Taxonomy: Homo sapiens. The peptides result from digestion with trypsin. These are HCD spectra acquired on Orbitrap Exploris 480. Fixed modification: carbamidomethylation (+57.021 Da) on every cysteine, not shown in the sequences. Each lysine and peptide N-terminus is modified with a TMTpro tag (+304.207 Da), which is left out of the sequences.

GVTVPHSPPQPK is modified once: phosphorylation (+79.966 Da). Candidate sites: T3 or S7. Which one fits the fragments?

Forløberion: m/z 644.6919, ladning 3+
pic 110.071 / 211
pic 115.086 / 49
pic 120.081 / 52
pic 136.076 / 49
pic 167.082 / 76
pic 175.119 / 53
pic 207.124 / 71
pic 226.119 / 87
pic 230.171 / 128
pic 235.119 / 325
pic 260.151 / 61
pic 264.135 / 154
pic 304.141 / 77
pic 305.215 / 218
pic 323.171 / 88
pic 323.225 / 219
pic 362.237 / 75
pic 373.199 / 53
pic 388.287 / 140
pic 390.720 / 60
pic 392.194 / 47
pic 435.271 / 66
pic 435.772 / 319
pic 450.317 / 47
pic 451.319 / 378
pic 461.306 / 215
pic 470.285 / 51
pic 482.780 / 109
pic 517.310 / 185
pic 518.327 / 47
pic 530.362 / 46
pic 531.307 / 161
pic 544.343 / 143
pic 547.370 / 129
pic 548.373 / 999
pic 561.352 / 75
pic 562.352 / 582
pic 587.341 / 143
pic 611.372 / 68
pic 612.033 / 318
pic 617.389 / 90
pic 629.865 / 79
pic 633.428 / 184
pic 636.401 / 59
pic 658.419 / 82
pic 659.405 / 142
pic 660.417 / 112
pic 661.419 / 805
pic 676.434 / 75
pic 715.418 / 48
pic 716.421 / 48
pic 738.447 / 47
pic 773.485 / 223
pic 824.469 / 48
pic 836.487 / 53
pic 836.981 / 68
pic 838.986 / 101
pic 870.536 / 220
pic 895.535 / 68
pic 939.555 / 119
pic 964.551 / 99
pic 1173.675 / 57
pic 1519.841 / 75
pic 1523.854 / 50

The position is S7, as in GVTVPHS[+79.9663]PPQPK. For b3 at 562.352, b4 at 661.419 and b6 at 895.535, S7 gives a match and placement on T3 gives none.

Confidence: 99%
Peak identities: imm. H (110.071), PH-CO internal (207.124), PQ internal (226.119), PH internal (235.119), intact tag (305.215), PPQ internal (323.171), b1 (362.237), y5 2+ (435.772), y1 (451.319), b2 (461.306), y6-H3PO4 2+ (470.285), b7-H3PO4 2+ (482.780), y2-H2O (530.362), b8-H3PO4 2+ (531.307), b3-H2O (544.343), y2 (548.373), b3 (562.352), y8-H3PO4 2+ (587.341), prec-H3PO4 3+ (612.033), a4 (633.428), y3-H2O (658.419), y3-NH3 (659.405), b4 (661.419), y3 (676.434), y4 (773.485), y5 (870.536), b6 (895.535), y6-H3PO4 (939.555), b7-H3PO4 (964.551), y8-H3PO4 (1173.675)